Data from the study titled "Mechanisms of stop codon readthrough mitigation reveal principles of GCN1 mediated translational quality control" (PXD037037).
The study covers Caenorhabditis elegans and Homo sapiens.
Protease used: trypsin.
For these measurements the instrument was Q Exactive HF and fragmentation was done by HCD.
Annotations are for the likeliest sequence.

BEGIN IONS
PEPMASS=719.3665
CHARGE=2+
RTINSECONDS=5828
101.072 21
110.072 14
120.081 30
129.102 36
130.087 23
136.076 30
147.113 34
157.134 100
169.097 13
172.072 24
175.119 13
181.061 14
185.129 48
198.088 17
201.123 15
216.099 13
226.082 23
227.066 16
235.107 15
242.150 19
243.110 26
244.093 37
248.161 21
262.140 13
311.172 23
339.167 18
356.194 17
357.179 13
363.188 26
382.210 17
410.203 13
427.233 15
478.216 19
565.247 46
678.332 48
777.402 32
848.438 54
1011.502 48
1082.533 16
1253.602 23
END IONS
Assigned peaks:
147.113 → y1 +K
262.140 → y2 +D
363.188 → y3 +T
478.216 → y4 +D
565.247 → y5 +S
678.332 → y6 +L
777.402 → y7 +V
848.438 → y8 +A
1011.502 → y9 +Y
1082.533 → y10 +A
1253.602 → y12 +GN
185.129 → b2 +AL
242.150 → b3 +G
356.194 → b4 +N
427.233 → b5 +A
129.102 → y1-18
130.087 → y1-17
339.167 → b4-17
410.203 → b5-17
157.134 → a2
172.072 → internal GN
201.123 → internal LS
235.107 → internal AY
243.110 → internal GNA
136.076 → Imm-Y
First choice: ALGNAYAVLSDTDK (confidence 0.99)
Modified residues: none; Chemical formula: C62H100N16O23; Theoretical neutral mass: 1436.7147 Da; Precursor error: +2.6 ppm; Matched intensity: 73%; Bond coverage: 12 of 13; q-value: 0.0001; Protein: DnaJ homolog subfamily B member 1 (dnj-1, Q17438); Taxon: Caenorhabditis elegans; Observed mass: 1436.718 Da; Stretches of unproven order: A1-L2